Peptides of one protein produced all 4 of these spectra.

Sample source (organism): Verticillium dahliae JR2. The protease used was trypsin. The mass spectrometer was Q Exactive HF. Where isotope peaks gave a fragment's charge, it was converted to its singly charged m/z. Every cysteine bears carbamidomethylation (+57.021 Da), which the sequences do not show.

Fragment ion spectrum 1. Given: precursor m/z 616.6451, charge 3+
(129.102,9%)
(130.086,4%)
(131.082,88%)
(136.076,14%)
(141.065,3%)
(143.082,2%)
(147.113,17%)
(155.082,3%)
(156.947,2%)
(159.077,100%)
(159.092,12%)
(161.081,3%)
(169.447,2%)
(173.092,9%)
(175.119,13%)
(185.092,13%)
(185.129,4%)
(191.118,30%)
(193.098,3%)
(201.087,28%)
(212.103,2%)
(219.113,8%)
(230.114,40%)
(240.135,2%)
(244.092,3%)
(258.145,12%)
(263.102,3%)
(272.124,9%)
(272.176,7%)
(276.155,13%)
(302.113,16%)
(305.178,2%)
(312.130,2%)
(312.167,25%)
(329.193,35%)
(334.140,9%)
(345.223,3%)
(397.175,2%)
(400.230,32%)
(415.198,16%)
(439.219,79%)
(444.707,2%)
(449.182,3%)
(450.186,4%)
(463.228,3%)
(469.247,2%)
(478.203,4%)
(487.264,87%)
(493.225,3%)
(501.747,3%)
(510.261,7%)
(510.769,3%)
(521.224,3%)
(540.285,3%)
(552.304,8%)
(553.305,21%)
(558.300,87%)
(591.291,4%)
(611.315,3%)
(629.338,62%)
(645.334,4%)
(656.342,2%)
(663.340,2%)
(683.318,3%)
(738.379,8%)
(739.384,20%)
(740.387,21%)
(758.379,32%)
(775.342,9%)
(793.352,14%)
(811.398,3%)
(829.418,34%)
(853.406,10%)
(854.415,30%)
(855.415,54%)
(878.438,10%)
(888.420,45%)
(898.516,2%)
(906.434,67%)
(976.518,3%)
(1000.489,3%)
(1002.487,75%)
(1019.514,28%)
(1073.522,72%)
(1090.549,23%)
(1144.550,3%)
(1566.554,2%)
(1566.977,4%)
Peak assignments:
* 175.12 = y1
* 329.19 = y3
* 400.23 = y4
* 487.26 = y5
* 558.30 = y6
* 629.34 = y7
* 758.38 = y8
* 829.42 = y9
* 244.09 = b2
* 478.20 = b4
* 591.29 = b5
* 793.35 = b7
* 397.18 = b7²⁺
* 906.43 = b8
* 1019.51 = b9
* 510.26 = b9²⁺
* 1090.55 = b10
* 312.17 = y3-NH3
* 469.25 = y5-H2O
* 540.29 = y6-H2O
* 611.32 = y7-H2O
* 811.40 = y9-H2O
* 775.34 = b7-H2O
* 888.42 = b8-H2O
* 444.71 = b8-H2O²⁺
* 1002.49 = b9-NH3
* 501.75 = b9-NH3²⁺
* 1073.52 = b10-NH3
* 878.44 = a8
* 131.08 = internal AS-CO
* 141.07 = internal AS-H2O
* 143.08 = internal AA
* 155.08 = internal PG
* 159.08 = internal AS
* 173.09 = internal AE-CO
* 185.13 = internal IA
* 201.09 = internal AE
* 212.10 = internal AAS-H2O
* 230.11 = internal AAS
* 272.12 = internal AEA
* 463.23 = internal PHLD
Sequence: DQPHLDSLIAEAASAPGR (prob. 99%)

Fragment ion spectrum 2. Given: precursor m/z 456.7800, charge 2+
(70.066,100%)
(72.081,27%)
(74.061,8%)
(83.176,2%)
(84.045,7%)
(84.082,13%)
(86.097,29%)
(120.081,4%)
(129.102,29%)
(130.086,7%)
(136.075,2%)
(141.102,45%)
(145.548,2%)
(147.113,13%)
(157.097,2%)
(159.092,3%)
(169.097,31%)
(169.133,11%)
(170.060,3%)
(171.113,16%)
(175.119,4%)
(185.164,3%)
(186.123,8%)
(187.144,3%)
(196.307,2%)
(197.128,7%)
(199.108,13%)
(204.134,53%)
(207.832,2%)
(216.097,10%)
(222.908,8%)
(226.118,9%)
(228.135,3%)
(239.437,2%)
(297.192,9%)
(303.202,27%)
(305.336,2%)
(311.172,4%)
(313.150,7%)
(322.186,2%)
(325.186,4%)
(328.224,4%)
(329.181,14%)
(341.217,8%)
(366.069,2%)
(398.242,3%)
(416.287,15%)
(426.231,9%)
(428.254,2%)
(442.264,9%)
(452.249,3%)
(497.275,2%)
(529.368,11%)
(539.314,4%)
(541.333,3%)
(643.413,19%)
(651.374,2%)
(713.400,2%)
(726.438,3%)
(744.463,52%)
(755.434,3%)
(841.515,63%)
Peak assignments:
* 147.11 = y1
* 204.13 = y2
* 303.20 = y3
* 416.29 = y4
* 529.37 = y5
* 643.41 = y6
* 744.46 = y7
* 841.52 = y8
* 169.10 = b2
* 497.28 = b5
* 129.10 = y1-H2O
* 130.09 = y1-NH3
* 186.12 = y2-H2O
* 141.10 = a2
* 157.10 = internal VG
* 171.11 = internal PT-CO
* 199.11 = internal PT
* 216.10 = internal TN
* 228.14 = internal NL
* 311.17 = internal TNL-H2O
* 313.15 = internal PTN
* 329.18 = internal TNL
* 341.22 = internal NLL
* 442.26 = internal TNLL
* 70.07 = immonium P
* 72.08 = immonium V
* 74.06 = immonium T
* 84.08 = immonium K-NH3
* 86.10 = immonium L/I
Sequence: APTNLLVGK (prob. 99%)

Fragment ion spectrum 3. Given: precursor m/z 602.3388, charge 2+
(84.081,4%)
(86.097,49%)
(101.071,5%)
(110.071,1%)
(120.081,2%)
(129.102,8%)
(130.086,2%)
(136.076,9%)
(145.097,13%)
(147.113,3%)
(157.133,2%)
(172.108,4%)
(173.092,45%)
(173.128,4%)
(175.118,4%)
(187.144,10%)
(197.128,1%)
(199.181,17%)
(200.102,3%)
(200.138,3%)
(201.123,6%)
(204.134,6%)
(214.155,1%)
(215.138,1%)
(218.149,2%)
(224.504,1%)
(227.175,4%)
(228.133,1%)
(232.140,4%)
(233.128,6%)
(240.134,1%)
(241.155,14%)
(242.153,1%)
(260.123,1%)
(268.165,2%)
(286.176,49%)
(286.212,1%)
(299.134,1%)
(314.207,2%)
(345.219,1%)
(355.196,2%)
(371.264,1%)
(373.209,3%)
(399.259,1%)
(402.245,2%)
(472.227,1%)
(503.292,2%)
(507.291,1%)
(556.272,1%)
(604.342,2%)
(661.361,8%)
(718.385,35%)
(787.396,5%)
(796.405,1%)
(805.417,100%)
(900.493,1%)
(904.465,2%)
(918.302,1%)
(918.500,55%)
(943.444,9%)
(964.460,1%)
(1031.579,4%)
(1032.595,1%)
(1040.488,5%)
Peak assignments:
* 175.12 = y1
* 232.14 = y2
* 345.22 = y3
* 402.25 = y4
* 503.29 = y5
* 604.34 = y6
* 661.36 = y7
* 718.39 = y8
* 805.42 = y9
* 918.50 = y10
* 1031.58 = y11
* 173.09 = b2
* 286.18 = b3
* 399.26 = b4
* 787.40 = y9-H2O
* 900.49 = y10-H2O
* 507.29 = y11-H2O²⁺
* 268.17 = b3-H2O
* 145.10 = a2
* 371.26 = a4
* 173.13 = internal IS-CO
* 199.18 = internal II-CO
* 201.12 = internal IS
* 227.18 = internal II
* 228.13 = internal GIG
* 260.12 = internal GTT
* 314.21 = internal IIS
* 373.21 = internal TTGI
* 86.10 = immonium L/I
Sequence: TAIISGGTTGIGR (prob. 99%)

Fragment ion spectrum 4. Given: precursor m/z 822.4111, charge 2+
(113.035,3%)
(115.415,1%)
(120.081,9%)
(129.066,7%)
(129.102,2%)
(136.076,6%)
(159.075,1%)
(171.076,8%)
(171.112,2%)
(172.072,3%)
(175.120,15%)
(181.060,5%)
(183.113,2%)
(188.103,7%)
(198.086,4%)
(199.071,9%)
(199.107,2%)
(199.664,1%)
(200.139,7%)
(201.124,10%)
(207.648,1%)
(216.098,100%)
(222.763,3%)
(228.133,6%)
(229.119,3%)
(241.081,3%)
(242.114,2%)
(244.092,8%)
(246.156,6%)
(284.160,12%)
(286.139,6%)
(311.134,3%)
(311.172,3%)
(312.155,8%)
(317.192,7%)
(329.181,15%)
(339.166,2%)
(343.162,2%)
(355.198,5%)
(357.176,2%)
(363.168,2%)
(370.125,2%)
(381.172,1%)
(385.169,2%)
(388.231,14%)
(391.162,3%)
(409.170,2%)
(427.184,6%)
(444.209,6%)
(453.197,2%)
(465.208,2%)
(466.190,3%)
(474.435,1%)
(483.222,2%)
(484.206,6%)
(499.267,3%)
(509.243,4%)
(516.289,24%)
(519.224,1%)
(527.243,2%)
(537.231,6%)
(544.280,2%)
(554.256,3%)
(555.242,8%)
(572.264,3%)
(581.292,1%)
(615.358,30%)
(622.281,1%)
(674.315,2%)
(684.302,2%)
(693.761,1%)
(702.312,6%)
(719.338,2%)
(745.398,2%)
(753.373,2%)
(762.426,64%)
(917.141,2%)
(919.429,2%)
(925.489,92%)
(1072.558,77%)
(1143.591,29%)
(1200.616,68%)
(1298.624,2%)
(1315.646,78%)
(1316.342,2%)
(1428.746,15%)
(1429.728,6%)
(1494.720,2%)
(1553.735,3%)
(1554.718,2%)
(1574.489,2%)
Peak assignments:
* 175.12 = y1
* 246.16 = y2
* 317.19 = y3
* 388.23 = y4
* 516.29 = y5
* 615.36 = y6
* 762.43 = y7
* 925.49 = y8
* 1072.56 = y9
* 1143.59 = y10
* 1200.62 = y11
* 1315.65 = y12
* 216.10 = b2
* 329.18 = b3
* 444.21 = b4
* 572.26 = b6
* 719.34 = b7
* 499.27 = y5-NH3
* 745.40 = y7-NH3
* 1298.62 = y12-NH3
* 198.09 = b2-H2O
* 199.07 = b2-NH3
* 311.17 = b3-H2O
* 312.16 = b3-NH3
* 427.18 = b4-NH3
* 483.22 = b5-H2O
* 484.21 = b5-NH3
* 554.26 = b6-H2O
* 555.24 = b6-NH3
* 702.31 = b7-NH3
* 188.10 = a2
* 129.07 = internal GA
* 200.14 = internal NL-CO
* 201.12 = internal LD-CO
* 228.13 = internal NL
* 229.12 = internal LD
* 244.09 = internal DGA
* 286.14 = internal LDG
* 343.16 = internal NLD
* 357.18 = internal LDGA
* 391.16 = internal DGAF
* 120.08 = immonium F
* 136.08 = immonium Y
Sequence: TNLDGAFYFVQAAAR (prob. 98%)

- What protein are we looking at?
  Short-chain dehydrogenase (BJF96_g979, A0A2J8CG44).

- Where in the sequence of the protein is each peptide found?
  APTNLLVGK (2-10), TAIISGGTTGIGR (11-23), DQPHLDSLIAEAASAPGR (46-63), TNLDGAFYFVQAAAR (122-136).

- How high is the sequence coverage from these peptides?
  Coverage 21% (55/264 residues).